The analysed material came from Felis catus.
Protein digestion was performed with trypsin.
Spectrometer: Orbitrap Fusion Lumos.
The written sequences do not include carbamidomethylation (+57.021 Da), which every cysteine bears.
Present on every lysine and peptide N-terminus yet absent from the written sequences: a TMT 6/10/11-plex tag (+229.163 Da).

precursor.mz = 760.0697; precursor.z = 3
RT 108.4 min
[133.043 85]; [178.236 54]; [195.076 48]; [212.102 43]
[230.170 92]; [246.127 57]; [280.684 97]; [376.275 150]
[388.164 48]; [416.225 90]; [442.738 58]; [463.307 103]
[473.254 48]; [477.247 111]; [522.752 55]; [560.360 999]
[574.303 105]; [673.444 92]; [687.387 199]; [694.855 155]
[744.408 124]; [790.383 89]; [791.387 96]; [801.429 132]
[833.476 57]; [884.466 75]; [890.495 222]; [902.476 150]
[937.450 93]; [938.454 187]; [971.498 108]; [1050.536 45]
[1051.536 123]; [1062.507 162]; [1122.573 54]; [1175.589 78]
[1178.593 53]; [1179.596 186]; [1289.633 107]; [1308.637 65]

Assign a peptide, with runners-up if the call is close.
1) NETLGGTCLNVGCIPSK - 99%

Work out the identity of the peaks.
imm(C(cam)): 133.043
cleaved tag: 230.170
y3^2: 280.684
y1: 376.275
internal-CLN: 388.164
y2: 463.307
b2: 473.254
y3: 560.360
b3: 574.303
y4: 673.444
b4: 687.387
b5: 744.408
b6: 801.429
y5: 833.476
b7-H2O: 884.466
y6: 890.495
b7: 902.476
b8: 1062.507
b9: 1175.589
b10: 1289.633

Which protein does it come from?
Dihydrolipoyl dehydrogenase (DLD, A0ABI7X6D9), residues 73 to 89.

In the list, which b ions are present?
b2, b3, b4, b5, b6, b7, b8, b9 and b10.